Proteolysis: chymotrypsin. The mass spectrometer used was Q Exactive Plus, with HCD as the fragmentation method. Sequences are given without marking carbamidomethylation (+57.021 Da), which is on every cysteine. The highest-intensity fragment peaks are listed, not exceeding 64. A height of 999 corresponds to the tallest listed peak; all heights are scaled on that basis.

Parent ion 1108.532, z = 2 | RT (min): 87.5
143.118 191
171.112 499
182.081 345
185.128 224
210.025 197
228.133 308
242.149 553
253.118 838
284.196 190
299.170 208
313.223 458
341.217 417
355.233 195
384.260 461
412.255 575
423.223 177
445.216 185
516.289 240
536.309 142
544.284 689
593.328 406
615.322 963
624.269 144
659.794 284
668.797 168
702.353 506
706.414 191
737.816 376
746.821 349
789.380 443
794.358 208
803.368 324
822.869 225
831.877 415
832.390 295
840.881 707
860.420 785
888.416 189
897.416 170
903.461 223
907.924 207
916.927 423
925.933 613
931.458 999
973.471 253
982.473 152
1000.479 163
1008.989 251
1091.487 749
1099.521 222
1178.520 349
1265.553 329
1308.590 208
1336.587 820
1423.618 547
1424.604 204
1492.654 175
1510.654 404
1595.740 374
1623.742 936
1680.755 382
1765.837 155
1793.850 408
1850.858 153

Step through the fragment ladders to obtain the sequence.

From precursor m/z 1108.532 and charge 2+, the neutral mass comes to 2215.049 Da.

y series, read from the C-terminus, starting from water plus a proton (19.018):
y1 182.081: +163.063 = Y
y2 253.118: +71.037 = A
y4 423.223: +170.105 = a gap consistent with A + V, or G + L/I
y5 536.309: +113.086 = L/I
y6 593.328: +57.019 = G
y7 706.414: +113.086 = L/I
MH+ exceeds the last y ion by 1509.64, corresponding to unidentified residues

Take a proton (1.007) as the start and read the b series from the N-terminus:
b 445.216: +444.209 = unidentified residues
b 544.284: +99.068 = V
b 615.322: +71.038 = A
b 702.353: +87.031 = S
b 789.380: +87.027 = S
b 860.420: +71.040 = A
b 931.458: +71.038 = A
b 1091.487: +160.029 = C(+57.02)
b 1178.520: +87.033 = S
b 1265.553: +87.033 = S
b 1336.587: +71.034 = A
b 1423.618: +87.031 = S
b 1510.654: +87.036 = S
b 1623.742: +113.088 = L/I
b 1680.755: +57.013 = G
b 1793.850: +113.095 = L/I
b 1850.858: +57.008 = G
Interval from the last b ion to the full peptide (MH+ less H2O): 347.19 = unidentified residues

Across the two ladders, b 1850.858 to the complement of y 253.118: 113.09 = L/I

Putting the steps together: [444.209]VASSAACSSASSLGLGLAY. This is not a full sequence. I and L are not distinguished.

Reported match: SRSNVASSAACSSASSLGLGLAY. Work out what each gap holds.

444.209 Da is SRSN, whose residues add up to 444.208.
Its calculated mass is 2215.054 Da, and the precursor gives 2215.049.

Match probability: 0.98
Assigned peaks: 182.081 = y1, 253.118 = y2, 423.223 = y4, 536.309 = y5, 593.328 = y6, 706.414 = y7, 445.216 = b4, 544.284 = b5, 615.322 = b6, 702.353 = b7, 789.380 = b8, 860.420 = b9, 931.458 = b10, 1091.487 = b11, 1178.520 = b12, 1265.553 = b13, 1336.587 = b14, 668.797 = b14^2+, 1423.618 = b15, 1510.654 = b16, 1623.742 = b17, 1680.755 = b18, 840.881 = b18^2+, 1793.850 = b19, 897.416 = b19^2+, 1850.858 = b20, 925.933 = b20^2+, 982.473 = b21^2+, 624.269 = b13-H2O^2+, 659.794 = b14-H2O^2+, 1492.654 = b16-H2O, 746.821 = b16-H2O^2+, 803.368 = b17-H2O^2+, 831.877 = b18-H2O^2+, 888.416 = b19-H2O^2+, 916.927 = b20-H2O^2+, 973.471 = b21-H2O^2+, 1008.989 = b22-H2O^2+, 516.289 = a5, 903.461 = a10, 1308.590 = a14, 1595.740 = a17, 1765.837 = a19, 1099.521 = prec-H2O^2+, 143.118 = int VA-CO, 171.112 = int VA, 185.128 = int LA, 228.133 = int GLG, 242.149 = int GLA, 284.196 = int LGL, 341.217 = int LGLG, 355.233 = int LGLA